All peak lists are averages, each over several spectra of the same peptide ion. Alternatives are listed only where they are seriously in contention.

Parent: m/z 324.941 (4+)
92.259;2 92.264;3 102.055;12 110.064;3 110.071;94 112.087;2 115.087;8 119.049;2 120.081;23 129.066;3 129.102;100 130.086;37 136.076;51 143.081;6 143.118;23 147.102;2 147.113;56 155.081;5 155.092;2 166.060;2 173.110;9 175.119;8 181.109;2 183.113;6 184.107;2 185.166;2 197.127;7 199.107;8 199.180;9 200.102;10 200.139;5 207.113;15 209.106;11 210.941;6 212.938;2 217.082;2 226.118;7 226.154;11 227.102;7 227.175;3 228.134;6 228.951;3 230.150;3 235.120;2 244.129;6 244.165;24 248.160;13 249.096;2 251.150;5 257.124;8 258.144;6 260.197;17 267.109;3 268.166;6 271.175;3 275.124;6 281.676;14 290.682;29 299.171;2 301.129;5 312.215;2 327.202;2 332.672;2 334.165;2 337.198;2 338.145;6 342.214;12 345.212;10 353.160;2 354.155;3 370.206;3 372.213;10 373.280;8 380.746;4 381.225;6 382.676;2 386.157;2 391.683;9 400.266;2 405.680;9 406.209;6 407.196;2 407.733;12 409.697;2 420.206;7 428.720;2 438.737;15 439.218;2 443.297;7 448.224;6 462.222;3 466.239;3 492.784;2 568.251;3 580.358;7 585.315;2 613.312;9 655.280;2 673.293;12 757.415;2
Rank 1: AAGLGIAYHAKPK (prob. 99%)
Calculated mass: 1295.7350 Da
Matched intensity: 52%
Bond coverage: 10 of 12
Source protein: Phosphoserine phosphatase (serB, P0AGB0)
Residues: 282-294
Organism: Escherichia coli
Annotated peaks: 110.071: immonium H, 115.087: a_2, 129.102: y_1-H2O, 130.086: y_1-NH3, 136.076: immonium Y, 143.081: b_2, 147.113: y_1, 200.102: b_3, 226.154: y_2-H2O, 228.134: internal GLG, 244.165: y_2, 290.682: y_5(2+), 299.171: internal AGLG, 337.198: internal HAK, 342.214: a_5, 370.206: b_5, 372.213: y_6(2+), 407.733: y_7(2+), 443.297: y_4, 492.784: y_9(2+), 580.358: y_5

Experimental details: Sample: Escherichia coli. The peptide ions were fragmented by HCD.